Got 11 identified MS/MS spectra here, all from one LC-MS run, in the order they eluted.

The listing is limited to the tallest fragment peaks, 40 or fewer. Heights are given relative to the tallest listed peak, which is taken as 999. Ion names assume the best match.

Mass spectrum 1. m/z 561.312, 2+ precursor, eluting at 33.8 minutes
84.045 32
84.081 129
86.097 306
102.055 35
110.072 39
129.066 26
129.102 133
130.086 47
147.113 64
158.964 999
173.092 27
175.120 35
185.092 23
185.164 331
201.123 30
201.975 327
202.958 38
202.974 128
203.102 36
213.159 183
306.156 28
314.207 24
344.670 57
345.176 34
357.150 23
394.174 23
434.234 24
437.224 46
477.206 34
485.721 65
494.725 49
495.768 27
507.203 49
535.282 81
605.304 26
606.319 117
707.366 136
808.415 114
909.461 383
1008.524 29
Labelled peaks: 175.120 -> y1, 434.234 -> y4, 535.282 -> y5, 606.319 -> y6, 707.366 -> y7, 808.415 -> y8, 909.461 -> y9, 1008.524 -> y10, 213.159 -> b2, 314.207 -> b3, 495.768 -> y10-18^2, 185.164 -> a2, 173.092 -> internal-TA, 185.092 -> internal-TT-18, 201.123 -> internal-VT, 203.102 -> internal-TT, 86.097 -> L/I immonium
ID: IVTTTATTSAR 99%

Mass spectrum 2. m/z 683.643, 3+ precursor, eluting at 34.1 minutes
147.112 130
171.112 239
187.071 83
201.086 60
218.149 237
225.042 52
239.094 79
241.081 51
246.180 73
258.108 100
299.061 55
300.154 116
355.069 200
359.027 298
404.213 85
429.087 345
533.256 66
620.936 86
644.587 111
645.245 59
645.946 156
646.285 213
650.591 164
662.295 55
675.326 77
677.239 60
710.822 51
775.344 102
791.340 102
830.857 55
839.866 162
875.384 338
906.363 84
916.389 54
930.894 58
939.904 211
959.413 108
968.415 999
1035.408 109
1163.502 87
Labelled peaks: 147.112 -> y1, 218.149 -> y2, 404.213 -> y4, 533.256 -> y5, 662.295 -> y6, 791.340 -> y7, 906.363 -> y8, 1035.408 -> y9, 1163.502 -> y10, 710.822 -> y12^2, 775.344 -> y13^2, 839.866 -> y14^2, 875.384 -> y15^2, 939.904 -> y16^2, 968.415 -> y17^2, 645.946 -> y17^3, 171.112 -> b2, 300.154 -> b3, 916.389 -> b16^2, 830.857 -> y14-18^2, 930.894 -> y16-18^2, 959.413 -> y17-18^2, 187.071 -> internal-GE, 201.086 -> internal-EA, 258.108 -> internal-GEA, 646.285 -> y17^3 13C
ID: IGEAEEEKKEDEEEGEAK 99%

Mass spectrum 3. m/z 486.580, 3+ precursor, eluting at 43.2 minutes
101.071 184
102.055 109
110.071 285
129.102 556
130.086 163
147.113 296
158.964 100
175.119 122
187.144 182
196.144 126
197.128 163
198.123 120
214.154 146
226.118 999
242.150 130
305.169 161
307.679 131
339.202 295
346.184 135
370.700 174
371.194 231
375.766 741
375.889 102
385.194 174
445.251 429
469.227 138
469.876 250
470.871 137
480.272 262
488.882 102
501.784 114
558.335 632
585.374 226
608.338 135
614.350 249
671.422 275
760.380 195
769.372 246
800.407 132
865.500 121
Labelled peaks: 147.113 -> y1, 614.350 -> y5, 307.679 -> y5^2, 800.407 -> y7, 129.102 -> y1-18, 130.086 -> y1-17, 101.071 -> a1, 102.055 -> E immonium
ID: QTQQTADAPEIQK 90%

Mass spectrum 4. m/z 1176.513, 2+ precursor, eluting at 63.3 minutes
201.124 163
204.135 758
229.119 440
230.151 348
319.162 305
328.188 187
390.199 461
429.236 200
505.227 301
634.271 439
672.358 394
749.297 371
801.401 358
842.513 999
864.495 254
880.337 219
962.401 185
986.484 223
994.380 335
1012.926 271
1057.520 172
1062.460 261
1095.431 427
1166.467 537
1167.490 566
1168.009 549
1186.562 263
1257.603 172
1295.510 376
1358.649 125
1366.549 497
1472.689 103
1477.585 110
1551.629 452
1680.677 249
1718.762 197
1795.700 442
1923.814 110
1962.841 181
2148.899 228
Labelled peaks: 204.135 -> y2, 319.162 -> y3, 390.199 -> y4, 505.227 -> y5, 634.271 -> y6, 749.297 -> y7, 880.337 -> y8, 994.380 -> y9, 1095.431 -> y10, 1166.467 -> y11, 1295.510 -> y12, 1366.549 -> y13, 1551.629 -> y15, 1680.677 -> y16, 1795.700 -> y17, 962.401 -> y18^2, 1012.926 -> y19^2, 1062.460 -> y20^2, 229.119 -> b2, 328.188 -> b3, 429.236 -> b4, 672.358 -> b6, 801.401 -> b7, 986.484 -> b9, 1057.520 -> b10, 1186.562 -> b11, 1257.603 -> b12, 1358.649 -> b13, 1472.689 -> b14, 1718.762 -> b16, 1962.841 -> b18, 2148.899 -> b20, 1477.585 -> y14-17, 201.124 -> a2, 1168.009 -> prec-17^2, 230.151 -> internal-TK
ID: VEVTKDEGQAEATNMDEDADGK 99%

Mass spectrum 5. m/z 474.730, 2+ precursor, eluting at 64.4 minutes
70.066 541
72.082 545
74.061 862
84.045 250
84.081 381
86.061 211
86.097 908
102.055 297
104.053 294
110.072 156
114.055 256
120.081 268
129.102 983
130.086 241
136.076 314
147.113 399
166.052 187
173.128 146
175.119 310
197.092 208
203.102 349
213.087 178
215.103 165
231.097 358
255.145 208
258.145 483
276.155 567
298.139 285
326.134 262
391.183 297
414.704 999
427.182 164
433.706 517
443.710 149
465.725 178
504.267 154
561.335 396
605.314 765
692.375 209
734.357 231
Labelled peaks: 147.113 -> y1, 276.155 -> y2, 391.183 -> y3, 504.267 -> y4, 605.314 -> y5, 734.357 -> y6, 114.055 -> b1, 215.103 -> b2, 129.102 -> y1-18, 130.086 -> y1-17, 258.145 -> y2-18, 197.092 -> b2-18, 326.134 -> b3-18, 427.182 -> b4-18, 86.061 -> a1, 465.725 -> prec-18^2, 74.061 -> T immonium, 84.045 -> E-18 immonium, 84.081 -> K-17 immonium, 86.097 -> L/I immonium, 102.055 -> E immonium
ID: [+42.0106]-ATETLDEK 99%

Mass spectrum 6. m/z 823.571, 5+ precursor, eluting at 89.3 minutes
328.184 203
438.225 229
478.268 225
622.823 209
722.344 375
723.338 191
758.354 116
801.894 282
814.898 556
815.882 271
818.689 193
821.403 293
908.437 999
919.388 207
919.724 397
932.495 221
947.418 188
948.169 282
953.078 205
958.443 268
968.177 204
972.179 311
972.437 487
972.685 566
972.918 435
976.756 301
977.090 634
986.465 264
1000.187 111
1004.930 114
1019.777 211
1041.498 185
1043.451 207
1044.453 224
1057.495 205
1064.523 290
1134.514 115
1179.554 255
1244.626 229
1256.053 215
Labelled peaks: 478.268 -> y4, 722.344 -> y6, 821.403 -> y7, 908.437 -> y8, 1064.523 -> y10, 1179.554 -> y11, 1256.053 -> y23^2, 919.388 -> y25^3, 953.078 -> y26^3, 976.756 -> y27^3, 1019.777 -> y28^3, 1043.451 -> y29^3, 328.184 -> b3, 986.465 -> b9, 1057.495 -> b10, 972.918 -> b18-18^2, 919.724 -> y25^3 13C, 977.090 -> y27^3 13C
ID: VEVTKDEGQAEATNMDEDADGKKEQTDDGVSVEDTVMK 90%

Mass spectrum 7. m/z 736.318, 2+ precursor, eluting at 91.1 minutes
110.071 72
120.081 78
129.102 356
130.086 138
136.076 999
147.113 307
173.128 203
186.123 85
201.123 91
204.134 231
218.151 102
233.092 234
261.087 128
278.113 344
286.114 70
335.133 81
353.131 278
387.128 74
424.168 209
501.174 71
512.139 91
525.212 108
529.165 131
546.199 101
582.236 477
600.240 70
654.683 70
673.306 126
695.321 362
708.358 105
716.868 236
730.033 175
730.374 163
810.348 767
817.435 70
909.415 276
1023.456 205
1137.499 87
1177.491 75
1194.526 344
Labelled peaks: 147.113 -> y1, 204.134 -> y2, 353.131 -> y3, 424.168 -> y4, 525.212 -> y5, 582.236 -> y6, 695.321 -> y7, 810.348 -> y8, 909.415 -> y9, 1023.456 -> y10, 1137.499 -> y11, 1194.526 -> y12, 278.113 -> b2, 335.133 -> b3, 129.102 -> y1-18, 130.086 -> y1-17, 186.123 -> y2-18, 1177.491 -> y12-17, 261.087 -> b2-17, 546.199 -> b5-17, 286.114 -> internal-NGN, 136.076 -> Y immonium
ID: YNGNNVDLGTAC[+45.9877]GK 90%

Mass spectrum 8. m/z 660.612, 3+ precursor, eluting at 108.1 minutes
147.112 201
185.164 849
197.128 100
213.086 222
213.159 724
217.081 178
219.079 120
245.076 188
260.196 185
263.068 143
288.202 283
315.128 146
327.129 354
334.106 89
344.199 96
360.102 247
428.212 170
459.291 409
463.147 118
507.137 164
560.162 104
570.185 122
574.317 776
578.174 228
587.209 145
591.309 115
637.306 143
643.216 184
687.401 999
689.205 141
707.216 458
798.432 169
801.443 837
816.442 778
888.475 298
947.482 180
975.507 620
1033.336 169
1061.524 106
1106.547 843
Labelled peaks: 147.112 -> y1, 260.196 -> y2, 459.291 -> y4, 574.317 -> y5, 687.401 -> y6, 816.442 -> y7, 947.482 -> y8, 1061.524 -> y9, 637.306 -> y11^2, 245.076 -> b2, 360.102 -> b3, 507.137 -> b4, 578.174 -> b5, 707.216 -> b6, 1033.336 -> b9, 798.432 -> y7-18, 560.162 -> b5-18, 643.216 -> b6-64, 689.205 -> b6-18, 217.081 -> a2, 213.086 -> internal-PD, 219.079 -> internal-M[+15.9949]A, 263.068 -> internal-DM[+15.9949], 315.128 -> internal-DAQ, 327.129 -> internal-PDN, 334.106 -> internal-DM[+15.9949]A, 428.212 -> internal-IDAQ, 463.147 -> internal-EDM[+15.9949]A, 587.209 -> internal-PDNME
ID: DEDM[+15.9949]AEPDNMEIDAQIK 99%

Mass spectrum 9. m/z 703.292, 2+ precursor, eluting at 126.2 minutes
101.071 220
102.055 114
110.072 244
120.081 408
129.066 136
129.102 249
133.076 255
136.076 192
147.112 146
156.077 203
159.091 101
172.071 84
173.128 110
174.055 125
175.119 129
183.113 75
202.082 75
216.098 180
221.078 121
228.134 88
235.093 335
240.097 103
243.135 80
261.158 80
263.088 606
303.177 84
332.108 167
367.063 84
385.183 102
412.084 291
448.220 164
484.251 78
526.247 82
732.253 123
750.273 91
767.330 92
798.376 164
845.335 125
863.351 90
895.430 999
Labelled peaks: 147.112 -> y1, 261.158 -> y2, 798.376 -> y7, 895.430 -> y8, 448.220 -> y8^2, 263.088 -> b2, 412.084 -> b3, 129.102 -> y1-18, 235.093 -> a2, 172.071 -> internal-GN, 136.076 -> Y immonium
ID: C[+45.9877]LC[+45.9877]VPPGYYGNK 90%

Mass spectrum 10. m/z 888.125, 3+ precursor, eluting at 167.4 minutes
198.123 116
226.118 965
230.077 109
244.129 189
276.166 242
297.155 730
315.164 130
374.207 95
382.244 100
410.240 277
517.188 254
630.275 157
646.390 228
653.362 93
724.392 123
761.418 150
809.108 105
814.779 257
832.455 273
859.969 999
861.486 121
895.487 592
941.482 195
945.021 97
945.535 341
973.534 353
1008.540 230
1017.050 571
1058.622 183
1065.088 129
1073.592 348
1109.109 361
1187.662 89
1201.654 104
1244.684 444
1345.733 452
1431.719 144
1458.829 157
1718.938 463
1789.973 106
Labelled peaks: 276.166 -> y2, 646.390 -> y5, 761.418 -> y6, 832.455 -> y7, 945.535 -> y8, 1058.622 -> y9, 1187.662 -> y10, 1244.684 -> y11, 1345.733 -> y12, 1458.829 -> y13, 1718.938 -> y15, 859.969 -> y15^2, 1789.973 -> y16, 895.487 -> y16^2, 945.021 -> y17^2, 973.534 -> y18^2, 1017.050 -> y19^2, 1073.592 -> y20^2, 1109.109 -> y21^2, 814.779 -> y23^3, 517.188 -> b5, 630.275 -> b6, 1008.540 -> y19-17^2, 1065.088 -> y20-17^2, 198.123 -> internal-PQ-28, 226.118 -> internal-PQ, 244.129 -> internal-DK, 297.155 -> internal-APQ, 315.164 -> internal-ADK, 374.207 -> internal-PYL, 410.240 -> internal-PQAL
ID: C[+45.9877]APQALSGVAPYLTGELLADKLETR 90%

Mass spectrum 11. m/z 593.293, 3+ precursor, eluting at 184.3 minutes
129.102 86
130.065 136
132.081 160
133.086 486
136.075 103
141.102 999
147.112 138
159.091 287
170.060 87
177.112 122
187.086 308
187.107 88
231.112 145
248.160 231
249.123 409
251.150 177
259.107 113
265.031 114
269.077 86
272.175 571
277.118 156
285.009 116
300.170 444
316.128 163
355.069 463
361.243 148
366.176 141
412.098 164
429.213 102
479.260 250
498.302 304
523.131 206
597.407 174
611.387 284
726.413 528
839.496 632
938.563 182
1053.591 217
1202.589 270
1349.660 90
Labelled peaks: 147.112 -> y1, 248.160 -> y2, 361.243 -> y3, 498.302 -> y4, 611.387 -> y5, 726.413 -> y6, 839.496 -> y7, 938.563 -> y8, 1053.591 -> y9, 1202.589 -> y10, 1349.660 -> y11, 300.170 -> b2, 429.213 -> b3, 129.102 -> y1-18, 272.175 -> a2, 249.123 -> internal-EF-28, 251.150 -> internal-IH, 259.107 -> internal-EF-18, 265.031 -> internal-C[+45.9877]D, 277.118 -> internal-EF, 316.128 -> internal-WE, 366.176 -> internal-DIH, 412.098 -> internal-FC[+45.9877]D, 479.260 -> internal-LDIH, 159.091 -> W immonium
ID: LWEFC[+45.9877]DVLDIHITK 90%

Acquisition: Sample origin: Arabidopsis thaliana. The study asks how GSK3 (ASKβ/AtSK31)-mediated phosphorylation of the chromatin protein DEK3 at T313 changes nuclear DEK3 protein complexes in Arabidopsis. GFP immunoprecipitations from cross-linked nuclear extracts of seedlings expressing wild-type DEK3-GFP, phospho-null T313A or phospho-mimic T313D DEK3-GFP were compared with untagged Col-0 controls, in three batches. Experimental condition: material: seedling nuclei; time: 10 days old; genotype: DEK3-GFP wild type; treatment: GFP immunoprecipitation; extract: anti-GFP pull-down of cross-linked nuclear extract. Digestion enzyme: trypsin. Acquisition: HCD on Q Exactive.